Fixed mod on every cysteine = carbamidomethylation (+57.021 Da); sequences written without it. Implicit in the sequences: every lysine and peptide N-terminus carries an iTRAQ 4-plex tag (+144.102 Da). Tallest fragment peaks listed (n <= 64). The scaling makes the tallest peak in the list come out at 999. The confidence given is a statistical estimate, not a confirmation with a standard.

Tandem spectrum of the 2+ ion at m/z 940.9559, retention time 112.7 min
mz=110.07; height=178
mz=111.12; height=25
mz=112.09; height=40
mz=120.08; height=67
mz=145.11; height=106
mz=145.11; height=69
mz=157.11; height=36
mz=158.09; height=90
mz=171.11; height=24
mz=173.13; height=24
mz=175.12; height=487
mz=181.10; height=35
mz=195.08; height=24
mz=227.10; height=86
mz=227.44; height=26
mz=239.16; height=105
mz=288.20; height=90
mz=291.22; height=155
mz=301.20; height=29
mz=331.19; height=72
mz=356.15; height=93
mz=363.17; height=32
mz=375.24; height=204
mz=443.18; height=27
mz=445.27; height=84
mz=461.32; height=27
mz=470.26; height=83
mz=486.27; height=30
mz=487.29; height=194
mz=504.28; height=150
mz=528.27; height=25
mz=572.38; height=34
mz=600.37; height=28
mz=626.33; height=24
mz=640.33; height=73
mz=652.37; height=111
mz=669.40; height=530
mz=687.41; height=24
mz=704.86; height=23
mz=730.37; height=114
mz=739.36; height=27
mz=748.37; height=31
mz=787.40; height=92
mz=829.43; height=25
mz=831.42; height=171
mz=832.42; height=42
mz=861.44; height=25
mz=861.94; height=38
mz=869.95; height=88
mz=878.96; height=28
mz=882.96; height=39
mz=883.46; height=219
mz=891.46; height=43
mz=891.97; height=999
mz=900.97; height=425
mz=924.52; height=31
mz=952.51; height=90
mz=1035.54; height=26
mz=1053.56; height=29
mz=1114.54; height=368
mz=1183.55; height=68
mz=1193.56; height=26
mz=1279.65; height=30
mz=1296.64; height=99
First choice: WRLS[Phospho]PGETPEESLR
Probability: 99%
Modified residues: phosphorylation on S4
Elemental formula: C76[13C]3H126N22[15N]O28P
Theoretical neutral mass: 1879.8951 Da
Share of listed intensity explained: 66%
Backbone bonds with an ion: 10 of 13
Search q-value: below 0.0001
Precursor neutral mass: 1879.897 Da
Annotation: 112.09 = R-NH3 immonium, 145.11 = whole tag, 157.11 = y1-H2O, 158.09 = y1-NH3, 175.12 = y1, 227.10 = int(PE), 288.20 = y2, 331.19 = b1, 356.15 = int(PEE), 375.24 = y3, 443.18 = int(PEES), 470.26 = b2-NH3, 486.27 = y4-H2O, 487.29 = b2, 504.28 = y4, 572.38 = a3, 600.37 = b3, 640.33 = b10-H3PO4++, 669.40 = b4-H3PO4, 704.86 = b11-H3PO4++, 730.37 = y6, 748.37 = b12-H3PO4++, 831.42 = y7, 891.97 = precursor-H3PO4++, 952.51 = b7-H3PO4, 1053.56 = b8-H3PO4, 1114.54 = y10, 1183.55 = y11-H3PO4, 1279.65 = b10-H3PO4, 1296.64 = y12-H3PO4

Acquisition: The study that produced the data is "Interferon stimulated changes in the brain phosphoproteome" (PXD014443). Species of origin: Mus musculus. Experimental condition: material: primary astrocytes; extract: singly phosphorylated peptides; fraction: 2. Proteins were cut into peptides with trypsin. Spectrometer: Q Exactive.